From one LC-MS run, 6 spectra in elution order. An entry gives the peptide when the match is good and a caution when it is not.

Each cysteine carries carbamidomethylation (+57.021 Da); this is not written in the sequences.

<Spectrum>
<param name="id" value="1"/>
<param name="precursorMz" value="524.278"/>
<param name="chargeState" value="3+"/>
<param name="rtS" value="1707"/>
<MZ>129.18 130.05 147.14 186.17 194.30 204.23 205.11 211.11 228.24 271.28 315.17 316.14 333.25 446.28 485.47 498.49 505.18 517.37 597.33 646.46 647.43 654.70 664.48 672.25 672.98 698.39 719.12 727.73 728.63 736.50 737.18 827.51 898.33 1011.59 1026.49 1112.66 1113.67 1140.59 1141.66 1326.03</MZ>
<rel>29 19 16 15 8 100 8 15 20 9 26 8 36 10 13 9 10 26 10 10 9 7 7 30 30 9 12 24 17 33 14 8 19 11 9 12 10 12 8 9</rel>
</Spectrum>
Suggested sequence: VQNRPTTQEALEGK
P(correct): 99%
Other contenders: none found
What each peak is:
204.23: y2
333.25: y3
736.50: y13^2
672.25: y12^2
129.18: y1-18
517.37: y5
228.24: b2
147.14: y1
211.11: b2-17
186.17: y2-18
446.28: y4
646.46: y6

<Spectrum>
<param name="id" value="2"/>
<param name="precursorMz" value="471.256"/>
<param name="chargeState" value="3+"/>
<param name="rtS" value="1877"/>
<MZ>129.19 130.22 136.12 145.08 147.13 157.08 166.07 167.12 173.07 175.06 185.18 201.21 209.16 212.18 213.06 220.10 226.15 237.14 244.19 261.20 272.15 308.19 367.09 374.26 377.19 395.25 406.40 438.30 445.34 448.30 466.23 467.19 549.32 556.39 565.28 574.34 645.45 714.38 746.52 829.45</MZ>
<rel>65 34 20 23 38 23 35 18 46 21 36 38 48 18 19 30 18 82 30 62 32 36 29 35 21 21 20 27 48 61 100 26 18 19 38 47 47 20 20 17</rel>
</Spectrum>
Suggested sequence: VHASAVTTAEALNK
P(correct): 99%
Other contenders: none found
What each peak is:
466.23: b5
237.14: b2
129.19: y1-18
261.20: y2
445.34: y4
209.16: a2
574.34: y5
645.45: y6
565.28: b6
147.13: y1
308.19: b3
374.26: y3
438.30: a5 or y13^3
467.19: b5 isotope
395.25: b4
377.19: b4-18
746.52: y7
556.39: y5-18
829.45: y8-18

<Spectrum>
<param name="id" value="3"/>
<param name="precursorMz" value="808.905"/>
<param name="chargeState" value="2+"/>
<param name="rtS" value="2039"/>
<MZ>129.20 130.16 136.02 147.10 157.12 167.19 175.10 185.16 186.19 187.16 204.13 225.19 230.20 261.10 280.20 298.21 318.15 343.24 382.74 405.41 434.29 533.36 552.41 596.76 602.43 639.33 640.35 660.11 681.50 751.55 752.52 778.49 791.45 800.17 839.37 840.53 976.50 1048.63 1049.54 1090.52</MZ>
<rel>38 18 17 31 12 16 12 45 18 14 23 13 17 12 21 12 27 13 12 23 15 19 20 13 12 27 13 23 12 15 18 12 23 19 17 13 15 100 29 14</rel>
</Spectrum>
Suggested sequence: unknown

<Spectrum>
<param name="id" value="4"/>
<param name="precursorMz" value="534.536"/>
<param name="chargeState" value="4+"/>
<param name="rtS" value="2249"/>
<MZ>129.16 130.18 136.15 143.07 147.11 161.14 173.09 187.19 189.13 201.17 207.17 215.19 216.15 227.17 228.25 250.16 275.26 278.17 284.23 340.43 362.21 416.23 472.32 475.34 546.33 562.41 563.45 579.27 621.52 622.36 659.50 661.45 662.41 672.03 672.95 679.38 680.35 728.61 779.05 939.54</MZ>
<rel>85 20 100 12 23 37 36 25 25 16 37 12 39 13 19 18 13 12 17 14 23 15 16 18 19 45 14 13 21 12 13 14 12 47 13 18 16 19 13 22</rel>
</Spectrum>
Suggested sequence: no confident match

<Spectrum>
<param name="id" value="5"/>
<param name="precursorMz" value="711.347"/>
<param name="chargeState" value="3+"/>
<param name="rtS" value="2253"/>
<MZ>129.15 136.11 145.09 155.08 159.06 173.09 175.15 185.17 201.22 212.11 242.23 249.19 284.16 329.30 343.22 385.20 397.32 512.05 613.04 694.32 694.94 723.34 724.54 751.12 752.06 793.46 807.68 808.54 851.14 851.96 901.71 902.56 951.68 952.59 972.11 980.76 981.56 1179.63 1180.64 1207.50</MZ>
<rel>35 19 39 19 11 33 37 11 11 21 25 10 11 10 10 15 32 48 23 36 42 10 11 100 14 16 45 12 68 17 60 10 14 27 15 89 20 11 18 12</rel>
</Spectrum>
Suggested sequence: ATGTTSILYSDNDEYVARR
P(correct): 99%
Other contenders: none found
What each peak is:
751.12: y12^2
980.76: y17^2
851.14: y14^2
901.71: y15^2 or b17^2
512.05: y8^2
807.68: y13^2
145.09: a2
175.15: y1
694.32: y11^2
173.09: b2
397.32: y6^2
613.04: y10^2 or b12^2
212.11: b3-18
155.08: b2-18
136.11: immonium Y
793.46: y6
385.20: y3-17
1207.50: y10-17 or b12-17

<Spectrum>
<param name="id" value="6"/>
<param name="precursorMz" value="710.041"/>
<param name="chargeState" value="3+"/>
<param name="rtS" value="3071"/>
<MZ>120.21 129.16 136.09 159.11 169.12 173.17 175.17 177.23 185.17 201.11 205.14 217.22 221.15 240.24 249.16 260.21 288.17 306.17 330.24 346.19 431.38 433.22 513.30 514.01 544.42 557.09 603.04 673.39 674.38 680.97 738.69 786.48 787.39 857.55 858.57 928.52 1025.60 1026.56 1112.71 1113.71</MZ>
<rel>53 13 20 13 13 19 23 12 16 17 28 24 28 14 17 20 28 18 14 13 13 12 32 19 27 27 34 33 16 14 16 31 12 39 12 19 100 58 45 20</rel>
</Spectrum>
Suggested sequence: unidentified

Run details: Species of origin: Flavobacterium sp. 316. Cultures in Minimal A medium (glucose) with 1.4 mM or 50 µM KH2PO4, harvested mid-exponential (~18 h); tryptic peptides, nanoLC reversed phase C18 (PepMap), Orbitrap Fusion, HCD with ion trap MS2, label-free quantification (MaxQuant). Sample conditions: strain: DSM2064 (UW101); treatment: phosphate replete; dose: 1.4 mM KH2PO4; medium: Minimal A medium with glucose. enzyme=trypsin. Instrument | Orbitrap Fusion ETD. The fragment scans are low resolution (about ±0.5 m/z).